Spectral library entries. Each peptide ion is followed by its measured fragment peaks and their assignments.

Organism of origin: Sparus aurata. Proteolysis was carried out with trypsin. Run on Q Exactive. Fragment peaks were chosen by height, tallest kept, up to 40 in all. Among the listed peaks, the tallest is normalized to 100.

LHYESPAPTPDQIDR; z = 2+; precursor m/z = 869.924
131.78	10
166.06	23
182.26	10
186.23	11
217.73	11
251.15	100 b2
285.81	12
414.21	39 b3
490.81	11
531.29	17 y4
543.26	19 b4
612.28	20 b5-H2O
726.33	11
743.36	15 y6
786.24	13
899.55	12
899.64	11
941.05	14
941.47	31 y8
961.16	11
1109.56	47 y10
1196.59	33 y11
1257.03	13
1325.64	14 y12
1488.69	26 y13
Assignment confidence: secure